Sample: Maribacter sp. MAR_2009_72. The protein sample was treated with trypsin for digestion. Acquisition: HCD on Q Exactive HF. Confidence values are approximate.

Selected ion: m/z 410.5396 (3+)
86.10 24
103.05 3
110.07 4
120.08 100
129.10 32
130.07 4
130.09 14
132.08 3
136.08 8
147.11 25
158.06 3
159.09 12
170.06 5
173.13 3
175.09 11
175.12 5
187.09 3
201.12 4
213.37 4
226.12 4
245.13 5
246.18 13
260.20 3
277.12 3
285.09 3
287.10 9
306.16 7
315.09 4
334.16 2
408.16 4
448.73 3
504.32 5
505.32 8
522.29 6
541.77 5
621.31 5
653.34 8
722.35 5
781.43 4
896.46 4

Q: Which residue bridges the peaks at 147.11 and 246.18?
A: The peaks are 99.07 apart, matching valine (V) with residue mass 99.07.

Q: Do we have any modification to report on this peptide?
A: No, there is none to report.

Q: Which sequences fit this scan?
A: FWDKMFEVK, probability 99%

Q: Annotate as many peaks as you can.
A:
* 147.11 = y(1)+
* 246.18 = y(2)+
* 522.29 = y(4)+
* 653.34 = y(5)+
* 781.43 = y(6)+
* 896.46 = y(7)+
* 448.73 = y(7)++
* 541.77 = y(8)++
* 334.16 = b(2)+
* 129.10 = y(1)-H2O+
* 130.09 = y(1)-NH3+
* 306.16 = a(2)+
* 277.12 = int(FE)
* 408.16 = int(MFE)
* 120.08 = immonium F
* 159.09 = immonium W

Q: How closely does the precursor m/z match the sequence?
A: Compared with the calculated m/z (410.5390), the error amounts to +1.5 ppm.